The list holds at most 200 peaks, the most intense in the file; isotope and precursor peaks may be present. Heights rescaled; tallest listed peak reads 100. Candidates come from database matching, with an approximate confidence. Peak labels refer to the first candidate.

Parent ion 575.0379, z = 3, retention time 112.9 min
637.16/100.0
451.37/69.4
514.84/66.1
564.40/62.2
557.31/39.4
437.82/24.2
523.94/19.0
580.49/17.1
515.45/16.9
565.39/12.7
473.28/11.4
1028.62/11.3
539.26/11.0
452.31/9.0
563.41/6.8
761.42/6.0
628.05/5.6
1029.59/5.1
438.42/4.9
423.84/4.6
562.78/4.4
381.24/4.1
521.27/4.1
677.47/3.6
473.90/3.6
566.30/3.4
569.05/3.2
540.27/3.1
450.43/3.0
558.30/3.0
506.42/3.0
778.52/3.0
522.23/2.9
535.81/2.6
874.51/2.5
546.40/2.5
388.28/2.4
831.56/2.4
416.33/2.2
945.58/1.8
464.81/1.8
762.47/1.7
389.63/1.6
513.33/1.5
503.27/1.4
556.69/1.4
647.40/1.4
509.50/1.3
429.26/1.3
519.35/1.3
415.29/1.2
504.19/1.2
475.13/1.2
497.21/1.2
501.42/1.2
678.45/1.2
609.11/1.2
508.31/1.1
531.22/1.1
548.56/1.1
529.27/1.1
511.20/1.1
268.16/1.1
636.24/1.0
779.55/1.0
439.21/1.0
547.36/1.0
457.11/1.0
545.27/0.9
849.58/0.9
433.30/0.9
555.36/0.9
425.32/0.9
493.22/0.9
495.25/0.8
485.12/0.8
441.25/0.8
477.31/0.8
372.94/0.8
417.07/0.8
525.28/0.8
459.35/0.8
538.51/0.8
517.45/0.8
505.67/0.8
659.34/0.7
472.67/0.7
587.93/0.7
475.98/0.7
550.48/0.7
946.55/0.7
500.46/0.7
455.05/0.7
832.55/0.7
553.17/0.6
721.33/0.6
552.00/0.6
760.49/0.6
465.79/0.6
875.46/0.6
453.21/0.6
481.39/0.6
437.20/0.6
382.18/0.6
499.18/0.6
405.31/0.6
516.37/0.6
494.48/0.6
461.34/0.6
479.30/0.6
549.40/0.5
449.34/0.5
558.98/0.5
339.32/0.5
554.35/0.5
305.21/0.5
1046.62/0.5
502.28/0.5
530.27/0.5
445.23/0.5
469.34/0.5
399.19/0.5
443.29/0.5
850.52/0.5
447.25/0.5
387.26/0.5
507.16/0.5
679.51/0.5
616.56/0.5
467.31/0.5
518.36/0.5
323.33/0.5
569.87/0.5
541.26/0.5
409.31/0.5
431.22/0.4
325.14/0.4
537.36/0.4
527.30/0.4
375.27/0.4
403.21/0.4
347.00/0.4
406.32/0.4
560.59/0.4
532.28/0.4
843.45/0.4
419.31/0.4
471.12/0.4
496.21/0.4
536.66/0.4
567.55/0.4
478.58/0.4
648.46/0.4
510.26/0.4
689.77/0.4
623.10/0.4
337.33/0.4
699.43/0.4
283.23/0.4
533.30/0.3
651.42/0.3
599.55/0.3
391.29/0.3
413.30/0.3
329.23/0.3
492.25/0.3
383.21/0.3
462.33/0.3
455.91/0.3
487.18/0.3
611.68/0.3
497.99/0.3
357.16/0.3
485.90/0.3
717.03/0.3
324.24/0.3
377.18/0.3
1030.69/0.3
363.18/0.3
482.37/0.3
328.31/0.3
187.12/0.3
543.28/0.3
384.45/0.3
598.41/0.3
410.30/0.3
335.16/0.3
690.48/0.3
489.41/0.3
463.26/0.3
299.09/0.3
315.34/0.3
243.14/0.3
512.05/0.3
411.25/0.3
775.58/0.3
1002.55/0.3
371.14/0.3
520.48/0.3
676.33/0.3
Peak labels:
y1: 451.37
y2: 564.40
y3: 677.47
y4: 778.52
y7^2: 539.26
b4: 761.42
b5: 874.51
b5^2: 437.82
b7^2: 523.94
b8^2: 580.49
b9^2: 637.16
y2-H2O: 546.40
y5-H2O: 831.56
y5-H2O^2: 416.33
b7-H2O: 1028.62
b7-H2O^2: 514.84
b9-H2O^2: 628.05
y1+i: 452.31
y2-H2O+i: 547.36
y2+i: 565.39
y3+i: 678.45
b4+i: 762.47
y4+i: 779.55
y5-H2O+i: 832.55
b5+i: 875.46
Candidate peptides:
1) [TMTpro]-TLQNIATLLK[TMTpro] (very strong, 99%)
Modifications: a TMTpro tag on the N-terminus and a TMTpro tag on K10 | Formula: C66[13C]14H141N15[15N]4O21 | Calculated monoisotopic mass: 1722.0901 Da | Precursor mass error: +1.1 ppm | Matched intensity: 66% | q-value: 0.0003 | Source protein: Conserved oligomeric Golgi complex subunit 7 (Cog7, Q3T1G7) | Residues: 732-741 | Organism: Rattus norvegicus

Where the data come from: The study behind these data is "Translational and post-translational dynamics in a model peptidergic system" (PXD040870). The sample originates from Rattus norvegicus. Recorded for this sample: strain: Sprague Dawley; material: supraoptic nucleus (neuronal cell bodies); group: treatments mixed within TMT plex: control and 48 h water deprivation; fraction: 12. The protease here was trypsin. Acquisition details: instrument Orbitrap Fusion Lumos, fragmentation CID. Fragments were measured at unit resolution, so match them within 0.5 m/z.